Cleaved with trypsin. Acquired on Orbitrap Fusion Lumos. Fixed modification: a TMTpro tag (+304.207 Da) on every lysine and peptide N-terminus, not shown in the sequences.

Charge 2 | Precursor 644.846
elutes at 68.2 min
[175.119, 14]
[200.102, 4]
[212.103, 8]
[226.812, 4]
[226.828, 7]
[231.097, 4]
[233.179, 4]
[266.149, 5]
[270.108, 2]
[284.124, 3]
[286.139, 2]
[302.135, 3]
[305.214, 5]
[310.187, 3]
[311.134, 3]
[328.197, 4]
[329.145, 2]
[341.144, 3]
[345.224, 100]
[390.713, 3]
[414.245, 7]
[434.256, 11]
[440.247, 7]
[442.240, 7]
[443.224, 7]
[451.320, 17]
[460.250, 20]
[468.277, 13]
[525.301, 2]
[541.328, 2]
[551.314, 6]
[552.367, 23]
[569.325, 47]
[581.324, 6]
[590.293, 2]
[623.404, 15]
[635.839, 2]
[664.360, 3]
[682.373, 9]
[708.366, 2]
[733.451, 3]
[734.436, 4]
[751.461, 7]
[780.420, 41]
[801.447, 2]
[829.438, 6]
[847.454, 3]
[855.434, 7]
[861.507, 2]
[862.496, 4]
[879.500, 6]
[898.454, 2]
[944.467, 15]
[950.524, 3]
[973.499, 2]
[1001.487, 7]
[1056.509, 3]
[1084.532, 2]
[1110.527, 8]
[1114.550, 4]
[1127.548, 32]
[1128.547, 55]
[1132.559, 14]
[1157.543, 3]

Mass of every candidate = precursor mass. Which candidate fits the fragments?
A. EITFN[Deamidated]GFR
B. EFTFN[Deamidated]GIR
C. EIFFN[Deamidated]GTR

EFTFN[Deamidated]GIR (B). Matched b and y fragment ions: 3 for A, 11 for B and 3 for C.

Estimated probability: 99%
Ions assigned:
175.119 y1
286.139 N[Deamidated]GI internal
305.214 intact tag
328.197 y3-NH3
345.224 y3
434.256 b1
442.240 y4-H2O
443.224 y4-NH3
460.250 y4
581.324 b2
590.293 y5-NH3
635.839 parent-H2O^2+
664.360 b3-H2O
682.373 b3
708.366 y6
801.447 a4
829.438 b4
855.434 y7
944.467 b5
973.499 a6
1001.487 b6